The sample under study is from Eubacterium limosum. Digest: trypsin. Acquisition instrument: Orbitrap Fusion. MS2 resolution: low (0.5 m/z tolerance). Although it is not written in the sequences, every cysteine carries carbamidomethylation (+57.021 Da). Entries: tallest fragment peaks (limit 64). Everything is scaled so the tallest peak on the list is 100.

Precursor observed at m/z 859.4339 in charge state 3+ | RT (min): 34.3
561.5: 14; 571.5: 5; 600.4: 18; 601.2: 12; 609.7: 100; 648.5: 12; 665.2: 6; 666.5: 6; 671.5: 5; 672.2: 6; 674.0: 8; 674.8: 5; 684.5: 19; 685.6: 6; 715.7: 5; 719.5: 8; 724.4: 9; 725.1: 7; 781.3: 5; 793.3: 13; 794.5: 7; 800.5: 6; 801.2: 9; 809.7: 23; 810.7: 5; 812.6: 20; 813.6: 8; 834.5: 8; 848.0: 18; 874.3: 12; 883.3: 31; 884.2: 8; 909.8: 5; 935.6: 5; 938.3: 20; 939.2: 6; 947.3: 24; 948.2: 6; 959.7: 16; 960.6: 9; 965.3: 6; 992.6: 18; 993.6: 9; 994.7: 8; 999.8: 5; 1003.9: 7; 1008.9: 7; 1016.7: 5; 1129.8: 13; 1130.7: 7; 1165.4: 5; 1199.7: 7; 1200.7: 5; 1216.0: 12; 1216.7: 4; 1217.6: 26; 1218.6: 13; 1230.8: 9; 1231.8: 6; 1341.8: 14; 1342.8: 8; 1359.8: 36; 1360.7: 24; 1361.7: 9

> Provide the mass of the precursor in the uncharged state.
Applying (m/z − 1.00728) × 3 yields 2575.280 Da.

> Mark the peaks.
561.5 is y5, 648.5 is y6, 719.5 is y7, 834.5 is y8, 935.6 is y9, 992.6 is y10, 1217.6 is y13, 609.7 is y13^2, 674.0 is y14^2, 724.4 is y15^2, 809.7 is y17^2, 883.3 is y18^2, 947.3 is y20^2, 1003.9 is y21^2, 571.5 is b6, 684.5 is b7, 812.6 is b9, 959.7 is b10, 1016.7 is b11, 1129.8 is b12, 1230.8 is b13, 1359.8 is b14, 793.3 is b17^2, 965.3 is b21^2, 1216.0 is b26^2, 1199.7 is y13-H2O, 600.4 is y13-H2O^2, 874.3 is y18-H2O^2, 938.3 is y20-H2O^2, 666.5 is b7-H2O, 671.5 is b14-H2O^2, 685.6 is b7+i, 813.6 is b9+i, 960.6 is b10+i, 993.6 is y10+i, 1130.7 is b12+i, 1218.6 is y13+i, 1231.8 is b13+i, 1360.7 is b14+i

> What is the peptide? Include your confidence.
LASGELLGAFGLTEPGAGTDASGQQTK, probability 99%

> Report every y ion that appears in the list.
y5, y6, y7, y8, y9, y10, y13, y14, y15, y17, y18, y20 and y21.

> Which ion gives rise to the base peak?
That's y13^2 at m/z 609.7, in other words the last 13 residues (PGAGTDASGQQTK), charge 2+.

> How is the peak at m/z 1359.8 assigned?
For m/z 1359.8, the assignment is b14: the first 14 residues (LASGELLGAFGLTE), charge 1+.